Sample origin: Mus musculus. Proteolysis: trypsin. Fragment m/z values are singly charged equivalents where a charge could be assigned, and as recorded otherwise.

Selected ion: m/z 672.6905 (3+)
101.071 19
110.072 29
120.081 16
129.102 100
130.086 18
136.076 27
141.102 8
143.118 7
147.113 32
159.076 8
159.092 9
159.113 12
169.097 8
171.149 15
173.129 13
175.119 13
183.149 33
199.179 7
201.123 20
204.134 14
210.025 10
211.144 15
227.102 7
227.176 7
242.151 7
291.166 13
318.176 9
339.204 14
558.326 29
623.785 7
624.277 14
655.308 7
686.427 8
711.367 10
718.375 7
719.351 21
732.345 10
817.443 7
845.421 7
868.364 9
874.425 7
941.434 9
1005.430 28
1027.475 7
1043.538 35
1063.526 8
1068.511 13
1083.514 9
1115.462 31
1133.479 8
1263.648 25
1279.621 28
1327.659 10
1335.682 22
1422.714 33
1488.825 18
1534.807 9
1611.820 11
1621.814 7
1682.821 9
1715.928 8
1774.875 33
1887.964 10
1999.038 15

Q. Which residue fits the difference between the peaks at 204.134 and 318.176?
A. The gap equals 114.042 and corresponds to asparagine (N), which has a residue mass of 114.043.

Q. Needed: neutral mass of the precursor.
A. Multiplying (m/z − 1.00728) by 3 gives a neutral mass of 2015.050 Da.

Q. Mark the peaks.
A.
mz,ion
147.113,y1 +K
204.134,y2 +G
318.176,y3 +N
718.375,y7
817.443,y8 +V
1043.538,y10 +PE
1327.659,y12 +FH
1611.820,y15 +GVQ
1774.875,y16 +Y
1887.964,y17 +L
129.102,y1-H2O
130.086,y1-NH3
101.071,immonium Q
110.072,immonium H
120.081,immonium F
136.076,immonium Y

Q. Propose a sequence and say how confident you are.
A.
1) KLYGVQFHPEVGLTENGK 0.99

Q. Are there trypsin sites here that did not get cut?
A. 1, namely after K1.